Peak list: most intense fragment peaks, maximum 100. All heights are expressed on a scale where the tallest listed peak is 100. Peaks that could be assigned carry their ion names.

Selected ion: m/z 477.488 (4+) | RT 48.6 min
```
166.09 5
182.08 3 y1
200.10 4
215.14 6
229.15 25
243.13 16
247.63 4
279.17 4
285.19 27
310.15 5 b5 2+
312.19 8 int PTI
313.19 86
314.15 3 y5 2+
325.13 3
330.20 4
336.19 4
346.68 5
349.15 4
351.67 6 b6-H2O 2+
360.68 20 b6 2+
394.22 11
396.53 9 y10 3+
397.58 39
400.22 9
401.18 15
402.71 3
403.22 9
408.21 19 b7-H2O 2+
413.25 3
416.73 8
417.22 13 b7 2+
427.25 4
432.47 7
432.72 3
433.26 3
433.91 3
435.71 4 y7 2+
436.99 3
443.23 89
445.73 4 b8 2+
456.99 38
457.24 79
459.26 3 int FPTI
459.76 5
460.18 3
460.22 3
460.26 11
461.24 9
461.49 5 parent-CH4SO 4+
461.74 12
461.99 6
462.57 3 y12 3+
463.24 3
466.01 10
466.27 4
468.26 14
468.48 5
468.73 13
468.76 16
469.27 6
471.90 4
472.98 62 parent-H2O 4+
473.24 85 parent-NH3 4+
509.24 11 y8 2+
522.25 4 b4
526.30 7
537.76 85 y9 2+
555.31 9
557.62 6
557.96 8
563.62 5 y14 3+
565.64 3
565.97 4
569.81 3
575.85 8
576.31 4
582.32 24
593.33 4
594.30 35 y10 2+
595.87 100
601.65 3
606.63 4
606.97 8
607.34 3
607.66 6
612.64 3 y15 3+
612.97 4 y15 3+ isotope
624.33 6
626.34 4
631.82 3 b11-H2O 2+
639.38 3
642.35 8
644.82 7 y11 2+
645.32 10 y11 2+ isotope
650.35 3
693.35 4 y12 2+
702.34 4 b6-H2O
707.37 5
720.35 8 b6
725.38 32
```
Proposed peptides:
* AM(+15.99)RFPTIGFDKAAM(+15.99)RY, probability 0.99
Share of listed intensity explained: 32%
Bond coverage: 10 of 15
Source protein: Serine hydroxymethyltransferase (shmt, Q8W4V3)
Neutral mass: 1905.923 Da
Order not shown by the fragments: R3-F4, D10-K11, A12-R15

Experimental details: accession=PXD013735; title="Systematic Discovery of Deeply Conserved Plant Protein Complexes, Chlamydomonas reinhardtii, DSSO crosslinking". The sample was sourced from Chlamydomonas reinhardtii. Sample details: run type: fraction series; strain: UTEX 90; material: whole-cell native extract; treatment: DSSO crosslinking (0.5 mM, 1 hour); extract: size exclusion chromatography fraction of native extract; fraction: SEC fraction 14. The digest was prepared with chymotrypsin. MS instrument: Orbitrap Fusion Lumos | fragmentation: CID.